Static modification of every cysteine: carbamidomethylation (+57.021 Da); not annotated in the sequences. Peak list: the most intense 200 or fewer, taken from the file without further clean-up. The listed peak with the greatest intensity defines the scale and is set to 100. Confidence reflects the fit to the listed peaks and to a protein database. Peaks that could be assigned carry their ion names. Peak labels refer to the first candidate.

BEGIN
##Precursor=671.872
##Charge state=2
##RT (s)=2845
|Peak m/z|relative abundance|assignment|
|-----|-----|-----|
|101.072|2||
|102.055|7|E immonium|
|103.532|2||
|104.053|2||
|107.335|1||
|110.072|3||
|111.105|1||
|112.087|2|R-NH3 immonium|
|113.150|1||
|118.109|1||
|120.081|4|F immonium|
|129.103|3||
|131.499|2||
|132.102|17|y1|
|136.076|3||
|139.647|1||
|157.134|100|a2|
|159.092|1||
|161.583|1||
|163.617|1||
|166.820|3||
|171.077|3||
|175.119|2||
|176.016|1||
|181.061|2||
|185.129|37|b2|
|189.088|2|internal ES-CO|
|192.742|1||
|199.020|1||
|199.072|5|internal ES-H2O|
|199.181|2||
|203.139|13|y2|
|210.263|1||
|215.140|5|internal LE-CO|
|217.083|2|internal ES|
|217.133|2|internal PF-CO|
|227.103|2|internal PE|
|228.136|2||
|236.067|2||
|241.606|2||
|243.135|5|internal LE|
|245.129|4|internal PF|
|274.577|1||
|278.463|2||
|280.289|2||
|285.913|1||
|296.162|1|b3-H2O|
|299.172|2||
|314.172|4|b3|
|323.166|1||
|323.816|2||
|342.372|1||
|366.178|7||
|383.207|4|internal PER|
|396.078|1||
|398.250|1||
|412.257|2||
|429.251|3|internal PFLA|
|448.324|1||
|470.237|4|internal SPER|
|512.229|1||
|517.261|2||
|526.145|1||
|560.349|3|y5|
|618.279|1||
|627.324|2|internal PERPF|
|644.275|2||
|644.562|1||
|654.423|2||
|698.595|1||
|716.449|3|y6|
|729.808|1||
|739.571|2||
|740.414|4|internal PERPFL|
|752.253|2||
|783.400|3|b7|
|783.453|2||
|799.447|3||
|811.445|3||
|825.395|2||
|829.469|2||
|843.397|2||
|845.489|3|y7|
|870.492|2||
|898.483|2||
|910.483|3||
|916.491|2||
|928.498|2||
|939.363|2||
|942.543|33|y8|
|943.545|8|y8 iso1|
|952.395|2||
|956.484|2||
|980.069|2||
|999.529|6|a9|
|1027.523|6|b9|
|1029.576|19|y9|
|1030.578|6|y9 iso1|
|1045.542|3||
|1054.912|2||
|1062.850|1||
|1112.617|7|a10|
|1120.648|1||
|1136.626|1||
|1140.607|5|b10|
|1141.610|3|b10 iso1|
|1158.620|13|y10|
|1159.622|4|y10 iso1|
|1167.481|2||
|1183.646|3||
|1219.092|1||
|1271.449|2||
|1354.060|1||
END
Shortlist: {"ALESPERPFLAI": "99%"}
PTMs: none; Chemical formula: C62H99N15O18; Calculated mass: 1341.7293 Da; Backbone bonds with an ion: 9 of 11

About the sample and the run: Sample species: Homo sapiens. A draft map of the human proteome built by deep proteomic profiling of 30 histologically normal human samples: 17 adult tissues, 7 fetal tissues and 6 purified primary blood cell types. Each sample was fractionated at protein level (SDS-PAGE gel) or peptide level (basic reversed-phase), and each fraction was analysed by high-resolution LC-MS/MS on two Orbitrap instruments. Conditions of this sample: clinical group: histologically normal; time: adult; material: monocytes; extract: basic reversed-phase peptide fractionation; method: basic reversed-phase fractionation, LTQ Orbitrap Velos; fraction: 25. Dissociation method: HCD.